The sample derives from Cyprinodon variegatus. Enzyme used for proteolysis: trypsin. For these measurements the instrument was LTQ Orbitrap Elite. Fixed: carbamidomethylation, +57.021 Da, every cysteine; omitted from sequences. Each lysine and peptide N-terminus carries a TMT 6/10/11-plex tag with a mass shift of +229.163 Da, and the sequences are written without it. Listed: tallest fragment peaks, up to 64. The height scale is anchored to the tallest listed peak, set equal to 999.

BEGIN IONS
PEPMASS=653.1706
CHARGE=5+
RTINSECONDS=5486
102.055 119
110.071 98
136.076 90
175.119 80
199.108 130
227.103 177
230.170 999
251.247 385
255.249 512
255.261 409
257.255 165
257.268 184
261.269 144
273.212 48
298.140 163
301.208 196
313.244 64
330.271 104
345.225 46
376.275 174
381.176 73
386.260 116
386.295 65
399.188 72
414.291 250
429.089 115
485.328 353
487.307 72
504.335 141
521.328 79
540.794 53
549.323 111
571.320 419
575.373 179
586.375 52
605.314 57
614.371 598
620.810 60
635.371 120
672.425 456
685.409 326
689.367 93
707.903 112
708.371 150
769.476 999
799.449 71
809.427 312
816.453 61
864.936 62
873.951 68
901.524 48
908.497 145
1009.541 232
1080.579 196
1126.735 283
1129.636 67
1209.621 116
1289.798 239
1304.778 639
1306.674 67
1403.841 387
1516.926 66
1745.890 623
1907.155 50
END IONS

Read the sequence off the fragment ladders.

The precursor has m/z 653.1706 and charge 5+, which gives a neutral mass of 3260.817 Da.

Beginning at water plus a proton (19.018), read the y ions from the C-terminus:
y1 376.275: +357.257 = K(+229.16)
y2 504.335: +128.060 = Q
y3 575.373: +71.038 = A
y4 672.425: +97.052 = P
y5 769.476: +97.051 = P
y6 1126.735: +357.259 = K(+229.16)
y7 1289.798: +163.063 = Y
y8 1403.841: +114.043 = N
y9 1516.926: +113.085 = L/I
The whole peptide (MH+) lies 1744.90 above the last y ion, matching unidentified residues

b ions, from the N-terminus, starting at a proton (1.007):
b1 301.208: +300.201 = A with the terminal +229.16
b2 414.291: +113.083 = L/I
b3 485.328: +71.037 = A
b4 614.371: +129.043 = E
b5 685.409: +71.038 = A
b6 799.449: +114.040 = N
b ion 1745.890: +946.441 = unidentified residues

Partial sequence: ALAEAN[gap 946.441]LNYKPPAQK. Read L as L or I.

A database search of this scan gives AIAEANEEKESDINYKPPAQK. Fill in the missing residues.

Gap 946.441 -> EEK[+229.1629]ESD (946.445)
Whole peptide: calculated 3260.806 Da, measured 3260.817.

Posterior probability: 99%
Peaks accounted for:
ion	m/z
tag ion	230.170
y5	769.476
b12	1745.890
b4	614.371
y4	672.425
y8	1403.841
b3	485.328
b5	685.409
y6	1126.735
b2	414.291
y7	1289.798
b1	301.208
y3	575.373
y1	376.275
y2	504.335
internal NYK	635.371
imm(E)	102.055
b9(2+)	707.903
internal KESD	689.367
imm(Y)	136.076
internal YK	521.328
y2-NH3	487.307
b6	799.449
y9	1516.926
a2	386.295
b12-NH3(2+)	864.936
a4	586.375
a1	273.212